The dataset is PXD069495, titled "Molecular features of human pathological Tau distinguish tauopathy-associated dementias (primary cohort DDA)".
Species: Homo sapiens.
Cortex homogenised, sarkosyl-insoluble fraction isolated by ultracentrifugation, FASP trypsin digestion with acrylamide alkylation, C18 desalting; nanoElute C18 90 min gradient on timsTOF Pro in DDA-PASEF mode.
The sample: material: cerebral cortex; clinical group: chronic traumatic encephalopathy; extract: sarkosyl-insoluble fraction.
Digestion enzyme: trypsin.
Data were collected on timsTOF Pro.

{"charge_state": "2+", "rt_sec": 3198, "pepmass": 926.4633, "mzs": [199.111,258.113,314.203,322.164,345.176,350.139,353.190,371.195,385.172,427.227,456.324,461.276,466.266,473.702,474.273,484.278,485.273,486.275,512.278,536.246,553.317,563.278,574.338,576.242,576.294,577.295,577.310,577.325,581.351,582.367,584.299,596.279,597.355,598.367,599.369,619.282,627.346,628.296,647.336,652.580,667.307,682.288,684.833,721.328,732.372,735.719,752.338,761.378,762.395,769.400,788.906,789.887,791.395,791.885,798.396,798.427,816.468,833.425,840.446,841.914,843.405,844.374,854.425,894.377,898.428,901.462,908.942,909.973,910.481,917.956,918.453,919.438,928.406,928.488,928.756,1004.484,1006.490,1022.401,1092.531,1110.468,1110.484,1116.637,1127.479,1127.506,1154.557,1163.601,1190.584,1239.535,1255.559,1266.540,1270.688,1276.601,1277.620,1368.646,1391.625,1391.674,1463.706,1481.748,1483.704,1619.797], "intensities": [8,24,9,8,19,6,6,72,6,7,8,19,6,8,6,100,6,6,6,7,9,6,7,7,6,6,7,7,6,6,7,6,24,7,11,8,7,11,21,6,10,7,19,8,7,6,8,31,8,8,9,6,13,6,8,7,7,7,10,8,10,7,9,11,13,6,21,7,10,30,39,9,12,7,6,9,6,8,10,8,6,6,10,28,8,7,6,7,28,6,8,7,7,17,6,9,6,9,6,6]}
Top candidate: [Formyl]-SAALLLQNDHNADVQSK [medium, 80%]; alternatively S[Formyl]AALLLQNDHNADVQSK [very low, 5%]
Neutral mass: 1850.912 Da
Peak annotations (top candidate):
| m/z | ion |
|---|---|
| 461.276 | y(4) |
| 576.294 | y(5) +D |
| 647.336 | y(6) +A |
| 761.378 | y(7) +N |
| 898.428 | y(8) +H |
| 1127.506 | y(10) +ND |
| 1255.559 | y(11) +Q |
| 628.296 | y(11)^2 |
| 1368.646 | y(12) +L |
| 684.833 | y(12)^2 |
| 1481.748 | y(13) +L |
| 833.425 | y(15)^2 +AL |
| 258.113 | b(3) +[Formyl]-SAA |
| 371.195 | b(4) +L |
| 484.278 | b(5) +L |
| 597.355 | b(6) +L |
| 1391.674 | b(13) |
| 345.176 | y(3)-NH3 |
| 1110.484 | y(10)-NH3 |
| 619.282 | y(11)-H2O^2 |
| 1463.706 | y(13)-H2O |
| 732.372 | y(13)-H2O^2 |
| 788.906 | y(14)-H2O^2 |
| 466.266 | b(5)-H2O |
| 917.956 | precursor-NH3^2 |
| 918.453 | precursor-NH3^2 iso1 |